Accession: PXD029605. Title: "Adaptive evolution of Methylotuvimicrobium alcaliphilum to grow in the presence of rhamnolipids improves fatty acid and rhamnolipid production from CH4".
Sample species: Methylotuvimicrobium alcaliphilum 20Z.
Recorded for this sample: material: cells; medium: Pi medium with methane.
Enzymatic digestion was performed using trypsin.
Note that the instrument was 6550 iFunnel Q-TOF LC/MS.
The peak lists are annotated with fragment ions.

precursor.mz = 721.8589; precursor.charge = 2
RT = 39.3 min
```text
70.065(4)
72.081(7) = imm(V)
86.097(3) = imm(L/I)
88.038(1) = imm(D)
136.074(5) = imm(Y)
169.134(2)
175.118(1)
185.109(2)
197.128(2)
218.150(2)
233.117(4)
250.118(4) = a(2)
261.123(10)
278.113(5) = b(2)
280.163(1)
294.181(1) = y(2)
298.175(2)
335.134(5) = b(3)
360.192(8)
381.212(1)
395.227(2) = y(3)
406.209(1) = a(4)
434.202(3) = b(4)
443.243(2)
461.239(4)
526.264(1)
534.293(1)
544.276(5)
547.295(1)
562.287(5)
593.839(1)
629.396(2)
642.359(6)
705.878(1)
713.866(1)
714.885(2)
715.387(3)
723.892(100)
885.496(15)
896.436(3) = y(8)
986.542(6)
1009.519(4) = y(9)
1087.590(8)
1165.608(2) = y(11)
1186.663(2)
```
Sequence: NYGVLDGDLTTFK, probability 99%
PTMs: none
Precursor mass error: -3.9 ppm
Intensity explained: 18%
Taxon: Methylotuvimicrobium alcaliphilum
Measured neutral mass: 1441.703 Da
Residues the ladder does not order: N1-Y2, D6-T10, F12-K13